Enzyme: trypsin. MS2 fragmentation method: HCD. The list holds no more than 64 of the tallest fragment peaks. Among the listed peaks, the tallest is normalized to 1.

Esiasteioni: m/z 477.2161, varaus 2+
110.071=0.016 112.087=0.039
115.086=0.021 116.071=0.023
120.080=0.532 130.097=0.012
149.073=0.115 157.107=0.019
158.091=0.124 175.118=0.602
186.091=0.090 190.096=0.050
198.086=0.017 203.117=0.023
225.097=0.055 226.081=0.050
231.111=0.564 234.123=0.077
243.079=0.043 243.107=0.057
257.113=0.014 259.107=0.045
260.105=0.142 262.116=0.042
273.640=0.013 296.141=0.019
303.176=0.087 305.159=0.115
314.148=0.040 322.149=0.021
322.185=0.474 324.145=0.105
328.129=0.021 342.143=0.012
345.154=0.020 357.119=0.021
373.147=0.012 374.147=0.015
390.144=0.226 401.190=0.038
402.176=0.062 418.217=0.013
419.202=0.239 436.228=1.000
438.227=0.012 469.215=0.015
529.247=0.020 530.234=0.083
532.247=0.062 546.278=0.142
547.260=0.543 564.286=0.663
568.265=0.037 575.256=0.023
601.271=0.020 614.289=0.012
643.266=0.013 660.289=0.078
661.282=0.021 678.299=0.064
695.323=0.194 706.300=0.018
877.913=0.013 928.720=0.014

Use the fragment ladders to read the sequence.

The uncharged mass of the precursor at m/z 477.2161 (2+) is 952.418 Da.

We read the y series from the C-terminus, starting from water plus a proton (19.018):
y1 175.118: +156.100 = R
y2 322.185: +147.067 = F
y3 436.228: +114.043 = N
y4 564.286: +128.058 = Q
y5 695.323: +131.037 = M
Delta (MH+ - last y): 258.10 = maybe E + E

Take a proton (1.007) as the start and read the b series from the N-terminus:
b2 259.107: +258.100 = maybe E + E
b3 390.144: +131.037 = M

Putting the steps together: [258.100]MQNFR. This is not a full sequence.

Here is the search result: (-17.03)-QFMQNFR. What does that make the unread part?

- (-17.03)-QF: calculated 258.100, observed 258.100
Its calculated mass is 952.423 Da, and the precursor gives 952.418.

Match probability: 99%
Matched peaks:
175.118 → y1
322.185 → y2
436.228 → y3
564.286 → y4
695.323 → y5
259.107 → b2
390.144 → b3
157.107 → y1-H2O
158.091 → y1-NH3
305.159 → y2-NH3
418.217 → y3-H2O
419.202 → y3-NH3
546.278 → y4-H2O
547.260 → y4-NH3
678.299 → y5-NH3
231.111 → a2
234.123 → internal NF-CO
243.107 → internal QN
260.105 → internal MQ
262.116 → internal NF
374.147 → internal MQN
112.087 → imm(R-NH3)
120.080 → imm(F)